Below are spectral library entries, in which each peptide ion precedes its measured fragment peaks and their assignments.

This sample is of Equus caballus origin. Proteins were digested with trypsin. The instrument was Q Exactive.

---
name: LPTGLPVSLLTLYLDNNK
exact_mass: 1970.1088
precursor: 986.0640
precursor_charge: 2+
masses: [136.076,147.113,154.159,159.077,169.134,171.113,181.097,183.149,197.128,199.108,211.144,220.947,238.119,244.129,244.166,249.160,250.155,251.212,254.150,256.129,261.157,266.150,272.160,277.154,279.207,284.161,294.181,312.192,323.208,341.218,351.202,358.171,369.213,375.199,378.203,379.234,397.244,436.292,454.302,464.286,482.297,482.333,490.226,491.283,492.319,510.330,565.336,575.355,593.365,603.310,611.376,673.393,706.451,724.461,766.373,879.460,887.521,980.506,1093.585,1293.706,1472.799,1489.823]
heights: [14,5,6,6,29,13,14,25,18,24,23,6,34,7,3,5,6,16,6,63,9,10,10,5,6,18,7,3,3,75,15,5,100,13,6,13,25,7,72,6,20,6,19,4,5,15,5,9,15,19,8,5,11,8,26,10,5,13,8,10,5,28]
ann: ["imm Y","y1",null,null,null,null,null,"a2",null,null,"b2",null,"PTG-H2O internal","y2-NH3",null,null,null,null,"TGL-H2O internal","PTG internal","y2","PVS-H2O internal","TGL internal",null,null,"PVS internal","b3-H2O","b3",null,"a4","b4-H2O","y3-NH3","b4","y3","TLY internal",null,"LPVS internal",null,"a5","b5-H2O","b5",null,"y4","LTLY internal",null,"PVSLL internal","PTGLPV internal",null,null,"y5","PVSLLT internal",null,null,null,"y6","y7",null,"y8","y9","y11","y13-NH3","y13"]
Assignment confidence: 99%

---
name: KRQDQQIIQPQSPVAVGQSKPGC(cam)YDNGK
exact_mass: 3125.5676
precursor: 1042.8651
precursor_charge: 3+
masses: [130.087,138.055,144.066,167.034,168.066,169.134,185.093,186.076,186.124,197.045,197.128,198.124,204.087,204.135,208.108,216.135,226.119,242.150,268.165,274.092,284.161,292.104,295.141,313.151,315.113,318.177,354.179,355.198,366.139,367.234,433.205,509.273,528.289,593.203,596.269,679.380,756.297,784.407,869.496,892.361,893.353,897.491,910.373,937.455,955.523,982.582,1010.575,1038.468,1079.585,1110.637,1125.499,1138.633,1144.611,1161.631,1293.557,1310.580,1363.747,1409.645,1432.771,1450.775,1480.682,1676.801,1763.829,1988.938]
heights: [4,100,6,9,47,12,4,19,5,9,9,5,55,7,4,5,21,5,10,35,4,6,6,25,4,15,4,4,20,4,7,5,20,6,4,4,4,9,4,5,10,12,55,9,5,8,22,7,4,8,9,53,4,5,6,25,6,11,7,6,7,9,4,5]
ann: ["y1-NH3",null,null,null,null,"PV-CO internal","SP internal",null,"y2-H2O",null,"PV internal","QP-CO internal",null,"y2",null,"SK internal","QP internal","QI internal","PVA internal",null,"SPV internal",null,"PQS-H2O internal","PQS internal","PGC(cam) internal","y3","QPQ internal","SPVA internal",null,"PVAV internal","y4","PQSPV internal","b4","PGC(cam)YD internal","y5",null,"y6","b6","a7","y8-H2O","y8-NH3","b7","y8","y18-H2O++",null,"a8","b8","y9",null,"a9","y10","b9",null,null,"y12-NH3","y12","b11","y13","b12-H2O","b12","y14","y16","y17","y19"]
Assignment confidence: 99%